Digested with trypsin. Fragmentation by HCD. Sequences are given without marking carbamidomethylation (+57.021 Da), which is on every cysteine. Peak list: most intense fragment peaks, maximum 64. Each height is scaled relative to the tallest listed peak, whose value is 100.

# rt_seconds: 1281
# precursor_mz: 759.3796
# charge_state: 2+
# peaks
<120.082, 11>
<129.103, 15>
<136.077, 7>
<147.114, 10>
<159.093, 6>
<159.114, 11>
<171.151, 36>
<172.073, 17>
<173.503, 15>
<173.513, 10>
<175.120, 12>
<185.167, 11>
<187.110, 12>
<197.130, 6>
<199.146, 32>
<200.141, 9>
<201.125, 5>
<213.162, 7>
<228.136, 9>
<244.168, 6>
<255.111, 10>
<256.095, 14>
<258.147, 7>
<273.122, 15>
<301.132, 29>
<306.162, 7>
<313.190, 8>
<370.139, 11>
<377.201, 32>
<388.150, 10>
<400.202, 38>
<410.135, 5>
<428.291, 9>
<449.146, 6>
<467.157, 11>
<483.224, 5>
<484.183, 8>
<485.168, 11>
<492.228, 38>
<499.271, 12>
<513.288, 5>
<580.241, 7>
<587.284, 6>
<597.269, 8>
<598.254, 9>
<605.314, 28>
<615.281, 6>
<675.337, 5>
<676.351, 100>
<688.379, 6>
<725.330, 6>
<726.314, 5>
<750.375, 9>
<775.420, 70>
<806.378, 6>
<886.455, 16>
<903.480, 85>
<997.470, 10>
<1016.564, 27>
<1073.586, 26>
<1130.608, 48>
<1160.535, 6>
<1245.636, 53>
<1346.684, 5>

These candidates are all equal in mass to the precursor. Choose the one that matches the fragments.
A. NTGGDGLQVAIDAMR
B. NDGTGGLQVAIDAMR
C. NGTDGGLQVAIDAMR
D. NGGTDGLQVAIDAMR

Candidate C: NGTDGGLQVAIDAMR. Matched b and y ions stand at 13 for A, 13 for B, 17 for C and 13 for D.

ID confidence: near certain, 99%
What each peak is:
  676.351 y6
  903.480 y8
  775.420 y7
  1245.636 y12
  1130.608 y11
  492.228 y4
  377.201 y3
  605.314 y5
  1016.564 y9
  1073.586 y10
  172.073 b2
  886.455 y8-NH3
  273.122 b3
  256.095 b3-NH3
  175.120 y1
  485.168 b6-NH3
  370.139 b4-H2O
  388.150 b4
  255.111 b3-H2O
  750.375 p-H2O++
  598.254 b7-NH3
  200.141 internal QV-CO
  228.136 internal QV
  597.269 b7-H2O
  484.183 b6-H2O
  306.162 y2
  587.284 a7
  615.281 b7
  725.330 b8-H2O
  726.314 b8-NH3
  1346.684 y13